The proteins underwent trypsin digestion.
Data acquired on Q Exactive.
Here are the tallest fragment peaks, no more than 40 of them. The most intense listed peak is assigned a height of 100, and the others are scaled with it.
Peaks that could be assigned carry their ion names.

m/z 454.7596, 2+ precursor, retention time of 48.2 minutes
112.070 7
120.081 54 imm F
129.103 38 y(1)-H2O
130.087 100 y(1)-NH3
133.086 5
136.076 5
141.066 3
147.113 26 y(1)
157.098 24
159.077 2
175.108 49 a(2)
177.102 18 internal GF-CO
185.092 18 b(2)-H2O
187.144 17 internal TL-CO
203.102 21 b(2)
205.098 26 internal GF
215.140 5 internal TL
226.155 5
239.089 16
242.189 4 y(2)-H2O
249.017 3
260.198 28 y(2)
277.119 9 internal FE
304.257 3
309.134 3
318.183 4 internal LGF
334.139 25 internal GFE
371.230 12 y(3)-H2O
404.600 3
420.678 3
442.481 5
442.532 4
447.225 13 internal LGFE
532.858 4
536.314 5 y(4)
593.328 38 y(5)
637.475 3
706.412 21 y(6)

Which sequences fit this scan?
TTLGFELK
Confidence: very strong

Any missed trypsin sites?
No missed cleavages.

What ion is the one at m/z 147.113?
The peak at m/z 147.113 belongs to y(1), i.e. the last residue (K), charge 1+.

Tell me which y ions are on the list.
y1, y2, y4, y5 and y6.

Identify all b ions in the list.
b2.